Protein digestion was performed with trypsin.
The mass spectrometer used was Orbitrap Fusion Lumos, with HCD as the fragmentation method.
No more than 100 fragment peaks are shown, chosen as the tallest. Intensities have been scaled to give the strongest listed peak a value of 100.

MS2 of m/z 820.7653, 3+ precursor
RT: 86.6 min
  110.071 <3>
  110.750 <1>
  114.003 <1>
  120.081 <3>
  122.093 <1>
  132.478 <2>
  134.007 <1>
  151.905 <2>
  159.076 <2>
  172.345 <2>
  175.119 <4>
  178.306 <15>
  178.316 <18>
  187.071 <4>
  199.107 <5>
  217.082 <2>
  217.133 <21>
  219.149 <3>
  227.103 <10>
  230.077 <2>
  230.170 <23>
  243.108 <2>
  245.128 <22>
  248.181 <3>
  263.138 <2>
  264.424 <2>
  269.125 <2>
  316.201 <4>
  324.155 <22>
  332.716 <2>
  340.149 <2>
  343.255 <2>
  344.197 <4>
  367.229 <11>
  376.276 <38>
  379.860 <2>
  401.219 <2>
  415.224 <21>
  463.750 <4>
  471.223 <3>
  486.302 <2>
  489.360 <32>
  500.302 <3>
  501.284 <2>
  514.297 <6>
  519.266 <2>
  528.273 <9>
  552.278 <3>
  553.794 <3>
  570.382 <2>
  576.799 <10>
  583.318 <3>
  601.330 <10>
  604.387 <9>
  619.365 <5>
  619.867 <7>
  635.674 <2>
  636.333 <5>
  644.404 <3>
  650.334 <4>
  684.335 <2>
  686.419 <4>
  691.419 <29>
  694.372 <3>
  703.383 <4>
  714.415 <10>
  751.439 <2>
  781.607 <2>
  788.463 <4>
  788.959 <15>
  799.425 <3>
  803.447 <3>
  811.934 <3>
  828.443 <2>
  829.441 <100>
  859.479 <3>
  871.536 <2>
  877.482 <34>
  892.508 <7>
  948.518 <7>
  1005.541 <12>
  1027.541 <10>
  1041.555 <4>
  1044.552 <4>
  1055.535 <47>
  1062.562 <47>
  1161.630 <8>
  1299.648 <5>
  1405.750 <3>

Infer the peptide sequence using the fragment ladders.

The 3+ precursor ion, m/z 820.7653, has neutral mass 2459.274 Da.

Reading the y ions from the C-terminus, with water plus a proton (19.018) as the start:
y1 376.276: +357.258 = K(+229.16)
y2 489.360: +113.084 = L/I
y3 604.387: +115.027 = D
y4 691.419: +87.032 = S
y ion 877.482: +186.063 = a mass that would fit W, or A + D, or E + G
y ion 948.518: +71.036 = A
y ion 1005.541: +57.023 = G
y ion 1062.562: +57.021 = G
y ion 1161.630: +99.068 = V
y ion 1405.750: +244.120 = a mass that would fit F + P, or L/I + M
From the last y ion to the whole peptide (MH+): 1054.53 = unidentified residues

b ions in order from the N-terminus, measured from a proton (1.007):
b1 367.229: +366.222 = H with the terminal +229.16
b2 514.297: +147.068 = F
b3 601.330: +87.033 = S
b4 714.415: +113.085 = L/I
b5 829.441: +115.026 = D
b7 1055.535: +226.094 = a mass that would fit E + P
b9 1299.648: +244.113 = a mass that would fit F + P, or L/I + M

These steps get as far as [TMT6plex]-HFSLD[226.094 Da][244.113 Da]VGGA[186.063 Da]SDLK[TMT6plex], leaving the gaps open. I and L are not distinguished.

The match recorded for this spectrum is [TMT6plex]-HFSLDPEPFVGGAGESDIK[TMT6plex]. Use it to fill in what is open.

Gap 226.094 -> PE (226.095)
Gap 244.113 -> PF (244.121)
Gap 186.063 -> GE (186.064)
Its calculated mass is 2459.274 Da, and the precursor gives 2459.274.

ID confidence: 99%
Identified fragments:
110.071	imm(H)
120.081	imm(F)
159.076	internal-GE-28
187.071	internal-GE
199.107	internal-PE-28
217.082	internal-ES
217.133	internal-PF-28
227.103	internal-PE
230.170	tag ion
243.108	internal-GGAG
245.128	internal-PF
324.155	internal-PEP
344.197	internal-PFV
367.229	b1
376.276	y1
401.219	internal-PFVG
415.224	b5^2+
463.750	b6^2+
471.223	internal-PEPF
486.302	a2
489.360	y2
514.297	b2
519.266	b7-18^2+
528.273	b7^2+
576.799	b8^2+
583.318	b3-18
601.330	b3
604.387	y3
650.334	b9^2+
686.419	a4
691.419	y4
694.372	y12-18^2+
703.383	y12^2+
714.415	b4
829.441	b5
859.479	y6-18
877.482	y6
948.518	y7
1005.541	y8
1027.541	a7
1044.552	y9-18
1055.535	b7
1062.562	y9
1161.630	y10
1299.648	b9
1405.750	y12